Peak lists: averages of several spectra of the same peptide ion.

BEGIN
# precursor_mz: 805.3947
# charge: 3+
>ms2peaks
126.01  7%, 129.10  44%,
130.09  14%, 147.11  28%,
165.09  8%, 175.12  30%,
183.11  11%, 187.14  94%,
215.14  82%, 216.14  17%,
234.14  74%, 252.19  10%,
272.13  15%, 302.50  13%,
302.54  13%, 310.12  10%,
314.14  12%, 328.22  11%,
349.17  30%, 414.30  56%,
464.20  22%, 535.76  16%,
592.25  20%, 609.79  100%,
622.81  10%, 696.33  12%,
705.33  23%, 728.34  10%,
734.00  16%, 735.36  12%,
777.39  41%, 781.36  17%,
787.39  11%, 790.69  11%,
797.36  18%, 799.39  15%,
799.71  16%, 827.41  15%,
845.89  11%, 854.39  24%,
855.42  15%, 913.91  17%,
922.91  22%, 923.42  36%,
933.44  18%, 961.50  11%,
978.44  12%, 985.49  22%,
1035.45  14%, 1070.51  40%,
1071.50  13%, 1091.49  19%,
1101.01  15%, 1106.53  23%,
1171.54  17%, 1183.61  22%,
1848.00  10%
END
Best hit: TLINQHGDINHTHEVLQDDSK (confident)
Elemental formula: C101H160N32O37 | Monoisotopic mass: 2413.1622 Da | Matched intensity: 63% | Cleavages seen: 14 of 20 | Order not fixed by the main ion series: T1-L2, N4-Q5, G7-N10, E14-V15
Assigned peaks:
- 147.11: y1
- 234.14: y2
- 349.17: y3
- 464.20: y4
- 592.25: y5
- 705.33: y6
- 933.44: y8
- 1070.51: y9
- 535.76: y9²⁺
- 1171.54: y10
- 854.39: y15²⁺
- 922.91: y16²⁺
- 696.33: y18³⁺
- 734.00: y19³⁺
- 215.14: b2
- 328.22: b3
- 1106.53: b10
- 855.42: b15²⁺
- 129.10: y1-H2O
- 130.09: y1-NH3
- 216.14: y2-H2O
- 787.39: y7-NH3
- 845.89: y15-NH3²⁺
- 913.91: y16-H2O²⁺
- 978.44: y17-NH3²⁺
- 1035.45: y18-NH3²⁺
- 1091.49: y19-H2O²⁺
- 797.36: b14-NH3²⁺
- 187.14: a2
- 799.39: parent-H2O³⁺
- 799.71: parent-NH3³⁺
- 310.12: int HGD
- 923.42: y16²⁺ 13C

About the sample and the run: Derived from Escherichia coli. Acquired with HCD fragmentation.